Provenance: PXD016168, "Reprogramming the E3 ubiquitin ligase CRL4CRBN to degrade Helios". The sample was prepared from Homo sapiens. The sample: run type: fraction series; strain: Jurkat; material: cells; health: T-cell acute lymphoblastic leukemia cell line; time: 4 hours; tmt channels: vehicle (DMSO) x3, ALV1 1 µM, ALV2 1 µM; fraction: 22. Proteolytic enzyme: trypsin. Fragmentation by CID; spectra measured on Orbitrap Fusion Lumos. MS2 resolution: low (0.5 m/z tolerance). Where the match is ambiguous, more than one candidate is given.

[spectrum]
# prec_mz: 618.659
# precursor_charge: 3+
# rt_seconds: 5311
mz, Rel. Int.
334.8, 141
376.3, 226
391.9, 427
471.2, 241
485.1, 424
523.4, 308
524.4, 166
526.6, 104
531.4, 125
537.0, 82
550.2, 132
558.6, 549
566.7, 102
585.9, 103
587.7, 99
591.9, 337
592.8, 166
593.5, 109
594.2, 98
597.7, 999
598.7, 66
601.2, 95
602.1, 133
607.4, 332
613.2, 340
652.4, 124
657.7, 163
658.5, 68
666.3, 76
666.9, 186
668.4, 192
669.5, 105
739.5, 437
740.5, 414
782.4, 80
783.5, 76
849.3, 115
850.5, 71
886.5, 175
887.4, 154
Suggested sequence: [TMT6plex]-STLHNWM[Oxidation]SEFK[TMT6plex] (99%)
Molecular formula: C78[13C]8H130N18[15N]2O23S; Theoretical neutral mass: 1852.9548 Da; Explained intensity: 44%; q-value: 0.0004; From protein: SWI/SNF-related matrix-associated actin-dependent regulator of chromatin subfamily A member 5 (SMARCA5, O60264); Observed mass: 1852.955 Da; Order not shown by the fragments: S1-L3
Ions assigned: b7 2+ at 558.6, y4 at 739.5, b5 2+ at 391.9, b6 2+ at 485.1, y2 at 523.4, y1 at 376.3, b4 at 668.4, y5 at 886.5, b4 2+ at 334.8, b8 2+ at 602.1, b3 at 531.4, y3 at 652.4, b4 isotope at 669.5, y7 2+ at 594.2, y6 2+ at 537.0, b5 at 782.4, b9 2+ at 666.3